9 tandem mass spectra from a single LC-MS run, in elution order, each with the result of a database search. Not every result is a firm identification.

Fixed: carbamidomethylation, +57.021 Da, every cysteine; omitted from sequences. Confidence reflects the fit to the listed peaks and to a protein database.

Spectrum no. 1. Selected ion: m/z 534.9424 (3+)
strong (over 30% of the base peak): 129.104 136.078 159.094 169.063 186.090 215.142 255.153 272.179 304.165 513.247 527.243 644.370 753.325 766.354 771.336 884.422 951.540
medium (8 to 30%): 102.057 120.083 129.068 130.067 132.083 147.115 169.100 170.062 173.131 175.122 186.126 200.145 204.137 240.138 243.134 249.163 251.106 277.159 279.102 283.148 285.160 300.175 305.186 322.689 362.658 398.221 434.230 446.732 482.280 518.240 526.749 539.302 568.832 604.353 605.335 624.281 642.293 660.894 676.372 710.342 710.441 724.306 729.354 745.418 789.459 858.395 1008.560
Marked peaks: y1 +K (147.12), y3 +GT (305.19), y4 +E (434.23), y6 +PI (644.37), y6(2+) (322.69), y7 +T (745.42), b6 (729.35), b7 +E (858.40), y1-18 (129.10), imm(E) (102.06)
Shortlist:
1. KIEENN(deam)ETPIEGTK 0.45
2. KIEEN(deam)NETPIEGTK 0.35
Localization is not certain.
Neutral mass: 1601.805 Da

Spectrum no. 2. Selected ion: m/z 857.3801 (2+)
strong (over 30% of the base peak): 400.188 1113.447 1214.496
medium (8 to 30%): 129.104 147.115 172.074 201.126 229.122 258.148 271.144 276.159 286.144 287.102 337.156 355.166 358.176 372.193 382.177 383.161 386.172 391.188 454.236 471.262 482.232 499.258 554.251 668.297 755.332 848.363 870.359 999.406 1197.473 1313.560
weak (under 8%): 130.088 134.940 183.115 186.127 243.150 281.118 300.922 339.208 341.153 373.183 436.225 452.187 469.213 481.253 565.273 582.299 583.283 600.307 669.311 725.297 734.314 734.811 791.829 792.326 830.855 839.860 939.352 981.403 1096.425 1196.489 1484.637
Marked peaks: y1 +K (147.12), y2 +E (276.16), y3 +D (391.19), y4 +Y (554.25), y5 +N (668.30), y6 +S (755.33), y7 +D (870.36), y8 +E (999.41), y9 +N (1113.45), y10 +T (1214.50), y11 +V (1313.56), y13 +GN (1484.64), b2 +LD (229.12), b3 +G (286.14), b4 +N (400.19), b5 +V (499.26), b6 +T (600.31), y1-18 (129.10), y1-17 (130.09), y9-17 (1096.43), y10-18 (1196.49), y10-17 (1197.47), y13-17(2+) (734.31), y14-17(2+) (791.83), b4-18 (382.18), b4-17 (383.16), b5-17 (482.23), b6-18 (582.30), b6-17 (583.28), a2 (201.13), a3 (258.15), a4 (372.19), a5 (471.26), precursor-17(2+) (848.36), int GN (172.07), int GNV (271.14), int DGN (287.10), int DGNV (386.17), y13-17(2+)+i (734.81), y14-17(2+)+i (792.33)
Shortlist:
1. LDGNVTNEDSNYDEK isolated at M+1 0.99
Modifications: none; Molecular formula: C69H105N19O32; Theoretical neutral mass: 1711.7173 Da; Neutral mass: 1712.746 Da (M+1 peak)

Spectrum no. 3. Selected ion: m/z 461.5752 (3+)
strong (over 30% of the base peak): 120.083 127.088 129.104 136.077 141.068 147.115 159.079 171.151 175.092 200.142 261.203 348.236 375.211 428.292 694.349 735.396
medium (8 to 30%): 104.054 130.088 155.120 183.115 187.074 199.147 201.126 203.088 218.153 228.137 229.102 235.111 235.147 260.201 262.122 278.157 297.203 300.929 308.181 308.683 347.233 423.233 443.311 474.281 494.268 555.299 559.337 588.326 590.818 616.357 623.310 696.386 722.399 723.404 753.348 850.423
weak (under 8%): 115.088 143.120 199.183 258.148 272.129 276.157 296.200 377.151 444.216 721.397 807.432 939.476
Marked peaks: y1 +K (147.12), y2 +A (218.15), y4 +PL (428.29), y5 +M (559.34), y8 +DQH (939.48), y10(2+) +GL (555.30), y11(2+) +A (590.82), b2 +AM (203.09), y1-18 (129.10), y1-17 (130.09), y2-18 (200.14), y2-17 (201.13), y7-17 (807.43), a2 (175.09), imm(M) (104.05)
Shortlist:
1. AMAGLDQHMPLAK 0.99
Modifications: none; Molecular formula: C59H99N17O17S2; Theoretical neutral mass: 1381.6846 Da; Neutral mass: 1381.704 Da; Termini: one end was not made by the enzyme

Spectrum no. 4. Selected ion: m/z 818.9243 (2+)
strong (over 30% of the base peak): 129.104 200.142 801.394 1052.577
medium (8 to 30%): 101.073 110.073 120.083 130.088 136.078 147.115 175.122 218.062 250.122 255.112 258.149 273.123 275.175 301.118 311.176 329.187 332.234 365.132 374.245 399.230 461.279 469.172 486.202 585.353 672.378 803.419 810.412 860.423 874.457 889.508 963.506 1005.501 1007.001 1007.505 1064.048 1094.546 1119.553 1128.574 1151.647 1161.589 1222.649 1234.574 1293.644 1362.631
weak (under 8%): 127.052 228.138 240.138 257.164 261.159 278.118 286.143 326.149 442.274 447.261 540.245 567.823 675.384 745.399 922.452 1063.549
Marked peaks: y1 +K (147.12), y3 +GK (332.23), y4 +D (447.26), y8 (889.51), y9 +Y (1052.58), y10 +V (1151.65), b3 +N(deam)GQ (301.12), b5 +NA (486.20), b13 (1362.63), y1-18 (129.10), y1-17 (130.09), b5-17 (469.17), a3 (273.12), precursor-17(2+) (810.41), int IDG (286.14), imm(Q) (101.07), imm(Y) (136.08)
Shortlist:
1. N(deam)GQNAVYTIDIDGKK 0.98
Modifications: deamidation on N1; Molecular formula: C70H113N19O26; Theoretical neutral mass: 1635.8104 Da; Neutral mass: 1635.834 Da

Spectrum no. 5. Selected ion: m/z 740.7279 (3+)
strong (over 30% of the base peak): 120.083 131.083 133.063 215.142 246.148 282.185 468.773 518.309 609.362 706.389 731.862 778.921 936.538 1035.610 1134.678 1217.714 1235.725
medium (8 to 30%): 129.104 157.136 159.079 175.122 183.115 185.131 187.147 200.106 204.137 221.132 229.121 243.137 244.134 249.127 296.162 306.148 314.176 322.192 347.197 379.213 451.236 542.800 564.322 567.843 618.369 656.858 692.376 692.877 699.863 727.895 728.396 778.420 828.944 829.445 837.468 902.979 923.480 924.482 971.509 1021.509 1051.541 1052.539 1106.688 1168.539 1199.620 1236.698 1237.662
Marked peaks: y2 +GK (204.14), y6 (706.39), y9 +GAH (971.51), y10(2+) +L (542.80), y11 +D (1199.62), y12(2+) +I (656.86), y13(2+) +A (692.38), y14(2+) +A (727.90), y15(2+) +T (778.42), y16(2+) +T (828.94), y1-18 (129.10), y5-18(2+) (296.16), b4-17(2+) (200.11), imm(F) (120.08), y13(2+)+i (692.88), y14(2+)+i (728.40), y15(2+)+i (778.92), y16(2+)+i (829.45)
Shortlist:
1. TRSAFTTAAIDLGAHPEYLGK isolated at M+1 0.99
Modifications: none; Molecular formula: C99H155N27O31; Theoretical neutral mass: 2218.1382 Da; Neutral mass: 2219.162 Da (M+1 peak)

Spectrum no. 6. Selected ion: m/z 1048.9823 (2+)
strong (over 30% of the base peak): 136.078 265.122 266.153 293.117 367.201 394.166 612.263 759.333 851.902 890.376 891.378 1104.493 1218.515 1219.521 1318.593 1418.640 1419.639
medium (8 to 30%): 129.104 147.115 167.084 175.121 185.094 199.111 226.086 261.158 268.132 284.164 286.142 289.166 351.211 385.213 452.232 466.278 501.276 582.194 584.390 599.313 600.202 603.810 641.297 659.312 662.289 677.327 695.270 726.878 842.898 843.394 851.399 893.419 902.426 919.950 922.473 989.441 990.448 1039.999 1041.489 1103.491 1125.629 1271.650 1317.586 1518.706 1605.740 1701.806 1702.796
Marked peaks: y1 +R (175.12), y2 +N (289.17), y3 +Y (452.23), y4 +C (612.26), y5 +F (759.33), y6 +M (890.38), y7 +V (989.44), y8 +N (1103.49), y9 +D (1218.52), y10 +V (1317.59), y11 +T (1418.64), y14 +PSV (1701.81), y14(2+) (851.40), b2 +YE (293.12), b3 +T (394.17), b6 +PSV (677.33), y15-17(2+) (893.42), b6-18 (659.31), a2 (265.12), int PSV-18 (266.15), int TPS-18 (268.13), int PSV (284.16), int TPS (286.14), int TPSV (385.21), int PSVTVD (599.31), imm(Y) (136.08), y14(2+)+i (851.90), y6+i (891.38), y7+i (990.45), y8+i (1104.49), y9+i (1219.52), y10+i (1318.59), y11+i (1419.64), y14+i (1702.80)
Shortlist:
1. YETPSVTVDNVMFCYNR isolated at M+2 0.95
Modifications: only the fixed ones; Molecular formula: C91H135N23O30S2; Theoretical neutral mass: 2093.9187 Da; Neutral mass: 2095.950 Da (M+2 peak)

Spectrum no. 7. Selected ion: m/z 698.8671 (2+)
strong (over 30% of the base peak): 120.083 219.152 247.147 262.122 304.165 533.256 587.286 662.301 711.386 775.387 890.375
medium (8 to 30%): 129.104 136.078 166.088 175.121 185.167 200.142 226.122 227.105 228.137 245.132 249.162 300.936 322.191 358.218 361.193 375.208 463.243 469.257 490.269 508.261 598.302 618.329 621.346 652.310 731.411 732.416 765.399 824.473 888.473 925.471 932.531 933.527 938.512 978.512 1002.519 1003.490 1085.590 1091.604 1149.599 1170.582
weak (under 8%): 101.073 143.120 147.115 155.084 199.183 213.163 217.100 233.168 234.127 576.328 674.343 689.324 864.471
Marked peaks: y1 +R (175.12), y4 +PM(ox)N (533.26), y5 +E (662.30), y6 +L (775.39), y7 +I (888.47), y8 +N (1002.52), b2 +FV (247.15), b4 +FN (508.26), b5 +I (621.35), y4-64 (469.26), y5-64 (598.30), y6-64 (711.39), y7-64 (824.47), y8-64 (938.51), y9-64 (1085.59), a2 (219.15), int VFN (361.19), int FNI (375.21), imm(F) (120.08)
Shortlist:
1. FVFNILEPM(ox)NR isolated at M+1 0.99
Modifications: oxidation on M9; Molecular formula: C64H98N16O17S; Theoretical neutral mass: 1394.7017 Da; Neutral mass: 1395.720 Da (M+1 peak)

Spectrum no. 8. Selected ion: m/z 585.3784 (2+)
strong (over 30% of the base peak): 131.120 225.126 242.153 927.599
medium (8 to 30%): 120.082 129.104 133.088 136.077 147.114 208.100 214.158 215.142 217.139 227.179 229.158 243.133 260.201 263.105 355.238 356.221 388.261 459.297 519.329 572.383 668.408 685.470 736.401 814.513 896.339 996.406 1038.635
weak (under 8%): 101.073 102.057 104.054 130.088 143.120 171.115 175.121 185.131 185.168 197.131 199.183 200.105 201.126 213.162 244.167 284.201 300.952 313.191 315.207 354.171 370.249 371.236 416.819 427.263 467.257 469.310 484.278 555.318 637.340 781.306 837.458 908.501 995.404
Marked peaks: y1 +K (147.11), y2 +L (260.20), y3 +Q (388.26), y4 +A (459.30), y5 +L (572.38), y6 +L (685.47), y7 +E (814.51), y8 +L (927.60), b2 +IQ (242.15), b3 +L (355.24), b4 +E (484.28), y1-18 (129.10), y1-17 (130.09), y3-18 (370.25), y3-17 (371.24), y9-17 (1038.64), y9-18(2+) (519.33), b2-17 (225.13), b4-17 (467.26), a2 (214.16), int LA (185.13), int LL-28 (199.18), int AQ (200.11), int LL (227.18), int LAQ (313.19), int LEL (356.22), int ELLA (427.26), int LELL (469.31), imm(Q) (101.07), imm(E) (102.06)
Shortlist:
1. IQLELLAQLK isolated at M+1 0.99
Modifications: none; Molecular formula: C54H97N13O15; Theoretical neutral mass: 1167.7227 Da; Neutral mass: 1168.742 Da (M+1 peak)

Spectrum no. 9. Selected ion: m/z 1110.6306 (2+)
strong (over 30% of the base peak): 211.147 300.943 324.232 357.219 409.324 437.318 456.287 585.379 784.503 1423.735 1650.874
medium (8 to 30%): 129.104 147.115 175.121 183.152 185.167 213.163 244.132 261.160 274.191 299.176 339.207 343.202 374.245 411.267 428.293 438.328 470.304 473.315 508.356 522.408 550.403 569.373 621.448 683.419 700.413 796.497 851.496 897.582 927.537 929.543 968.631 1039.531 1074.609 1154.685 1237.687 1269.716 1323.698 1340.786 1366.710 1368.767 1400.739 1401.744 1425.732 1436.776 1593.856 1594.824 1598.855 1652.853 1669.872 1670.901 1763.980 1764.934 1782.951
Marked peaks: y1 +R (175.12), y2 +V (274.19), y5 +PTI (585.38), y6 +D (700.41), y8 +NI (927.54), y9 +F (1074.61), y10 +Y (1237.69), y11 +E (1366.71), y12 +G (1423.74), y14 +GI (1593.86), y15 +G (1650.87), b2 +VI (213.16), b4 +SG (357.22), b5 +V (456.29), b6 +L (569.37), b8 +GG (683.42), b9 +I (796.50), b4-18 (339.21), a2 (185.17), a5 (428.29), int SGV (244.13), int PTIV (411.27)
Shortlist:
1. VISGVLGGIGEYFNIDPTIVR isolated at M+1 0.99
Modifications: none; Molecular formula: C102H163N25O30; Theoretical neutral mass: 2218.1998 Da; Neutral mass: 2219.247 Da (M+1 peak)

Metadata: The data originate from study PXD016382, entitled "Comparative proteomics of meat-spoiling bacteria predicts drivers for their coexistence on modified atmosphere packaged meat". The sample: material: bacterial cells; medium: meat simulation medium; time: exponential growth phase. Protein cleavage by trypsin. Precursors were fragmented using HCD; instrument: Q Exactive HF-X.